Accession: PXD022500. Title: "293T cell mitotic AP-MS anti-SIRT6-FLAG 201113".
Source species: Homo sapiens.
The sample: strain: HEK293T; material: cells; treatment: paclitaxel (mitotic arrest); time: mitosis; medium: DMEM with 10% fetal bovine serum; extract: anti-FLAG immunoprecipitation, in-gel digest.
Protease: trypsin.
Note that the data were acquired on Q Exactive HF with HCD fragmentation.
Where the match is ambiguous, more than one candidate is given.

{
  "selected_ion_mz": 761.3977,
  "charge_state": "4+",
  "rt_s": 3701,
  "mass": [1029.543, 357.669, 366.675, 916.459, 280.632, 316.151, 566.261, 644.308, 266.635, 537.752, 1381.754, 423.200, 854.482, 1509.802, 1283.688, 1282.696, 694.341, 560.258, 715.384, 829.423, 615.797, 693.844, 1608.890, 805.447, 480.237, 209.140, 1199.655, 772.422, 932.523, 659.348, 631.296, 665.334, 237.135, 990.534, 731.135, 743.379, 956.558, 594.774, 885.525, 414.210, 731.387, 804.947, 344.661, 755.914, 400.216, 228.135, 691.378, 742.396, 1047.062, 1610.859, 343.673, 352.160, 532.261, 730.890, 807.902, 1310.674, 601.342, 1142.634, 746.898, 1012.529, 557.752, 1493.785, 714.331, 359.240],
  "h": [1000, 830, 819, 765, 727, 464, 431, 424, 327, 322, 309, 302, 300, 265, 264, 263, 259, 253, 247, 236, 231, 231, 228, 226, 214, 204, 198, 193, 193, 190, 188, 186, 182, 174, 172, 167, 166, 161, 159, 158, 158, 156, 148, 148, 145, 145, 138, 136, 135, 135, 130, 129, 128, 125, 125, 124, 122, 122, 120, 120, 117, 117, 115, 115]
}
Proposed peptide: HVDAHATLND[Carbamidomethyl]GVVVQVMGLLSNNNQALR
Estimated confidence: 0.65
Could also be: another sequence or form (confidence 0.35)
Ion assignments: {"y_3 +ALR": 359.240, "y_5 +NQ": 601.342, "y_6 +N": 715.384, "y_7 +N": 829.423, "y_8 +S": 916.459, "y_9 +L": 1029.543, "y_10 +L": 1142.634, "y_11 +G": 1199.655, "y_24(2+)": 1310.674, "b_2 +HV": 237.135, "b_3 +D": 352.160, "b_4 +A": 423.200, "b_5 +H": 560.258, "b_5(2+)": 280.632, "b_6 +A": 631.296, "b_6(2+)": 316.151, "b_7(2+) +T": 366.675, "b_9(2+) +LN": 480.237, "b_10(2+) +D[Carbamidomethyl]": 566.261, "b_11(2+) +G": 594.774, "b_12(2+) +V": 644.308, "b_13(2+) +V": 693.844, "b_14(2+) +V": 743.379, "y_9-NH3": 1012.529, "b_7-H2O": 714.331, "b_7-H2O(2+)": 357.669, "b_8-H2O(2+)": 414.210, "b_10-NH3(2+)": 557.752, "a_2": 209.140, "a_5": 532.261, "int LN": 228.135, "int ATLN": 400.216, "b_13(2+)+i": 694.341}